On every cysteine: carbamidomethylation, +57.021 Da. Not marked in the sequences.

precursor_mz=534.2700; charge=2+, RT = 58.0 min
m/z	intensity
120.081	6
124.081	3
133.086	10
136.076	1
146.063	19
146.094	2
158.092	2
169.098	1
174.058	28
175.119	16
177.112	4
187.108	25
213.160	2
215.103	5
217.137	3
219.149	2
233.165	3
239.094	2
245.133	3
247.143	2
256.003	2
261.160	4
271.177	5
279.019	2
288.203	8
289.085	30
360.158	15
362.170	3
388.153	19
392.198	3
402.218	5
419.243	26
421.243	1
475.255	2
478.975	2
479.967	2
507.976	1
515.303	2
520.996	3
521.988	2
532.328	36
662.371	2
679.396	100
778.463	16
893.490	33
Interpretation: [Carbamyl]-MDVFLMIR
Assignment confidence: 99%
Modified residues: carbamylation on the N-terminus | Elemental formula: C47H78N12O12S2 | Share of listed intensity explained: 67%
Peak annotations: immonium F 120.081, y1-NH3 158.092, y1 175.119, int DV-CO 187.108, int DV 215.103, int LM-CO 217.137, int VF-CO 219.149, int FL-CO 233.165, int LM 245.133, int VF 247.143, int FL 261.160, y2-NH3 271.177, y2 288.203, int DVF 362.170, int FLM 392.198, y3-NH3 402.218, y3 419.243, int DVFL 475.255, y4-NH3 515.303, y4 532.328, y5-NH3 662.371, y5 679.396, y6 778.463, y7 893.490

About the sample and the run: This one is from Homo sapiens. Enzyme: trypsin. Precursors were fragmented using HCD.